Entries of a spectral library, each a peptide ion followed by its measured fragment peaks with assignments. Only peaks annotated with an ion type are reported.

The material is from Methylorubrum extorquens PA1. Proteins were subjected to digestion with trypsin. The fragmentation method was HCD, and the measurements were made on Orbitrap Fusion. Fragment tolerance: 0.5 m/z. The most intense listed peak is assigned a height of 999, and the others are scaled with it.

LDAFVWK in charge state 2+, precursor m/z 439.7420
[120.20,172] [immonium F] [129.19,98] [y1-H2O]
[130.18,135] [y1-NH3] [147.18,191] [y1]
[159.12,250] [immonium W] [201.08,531] [a2]
[229.09,534] [b2] [300.00,80] [b3]
[315.22,55] [y2-H2O] [316.15,192] [y2-NH3]
[333.13,999] [y2] [415.17,35] [y3-NH3]
[432.15,214] [y3] [579.37,183] [y4]
[580.46,42] [y4 M+1] [650.39,539] [y5]
[651.39,226] [y5 M+1] [765.48,280] [y6]
[766.51,115] [y6 M+1]
Posterior probability: 0.99

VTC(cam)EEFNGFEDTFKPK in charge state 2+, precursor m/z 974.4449
[129.16,291] [y1-H2O] [147.18,428] [y1]
[173.12,304] [a2] [183.07,319] [b2-H2O]
[226.08,290] [y2-H2O] [244.27,999] [y2]
[620.66,549] [y5] [864.64,387] [y7]
[874.73,587] [y14^2] [965.73,677] [parent-H2O^2]
[1068.68,533] [y9] [1182.60,670] [y10]
[1183.53,366] [y10 M+1] [1458.80,335] [y12]
Posterior probability: 0.99

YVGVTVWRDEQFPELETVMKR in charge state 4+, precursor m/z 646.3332
[120.24,235] [immonium F] [136.10,659] [immonium Y]
[157.18,96] [y1-H2O] [175.16,73] [y1]
[235.09,999] [a2] [263.08,210] [b2]
[320.13,125] [b3] [434.35,122] [y3]
[551.92,731] [y9^2] [625.31,139] [y10^2]
[634.29,173] [y5] [658.48,62] [b11-H2O^2]
[722.30,243] [y17^3] [763.59,117] [y6]
[774.46,842] [y19^3] [876.63,100] [y7]
[889.58,52] [y14^2] [1005.66,110] [y8]
[1032.34,137] [y16^2] [1082.90,135] [y17^2]
[1102.63,294] [y9] [1103.71,130] [y9 M+1]
Posterior probability: 0.99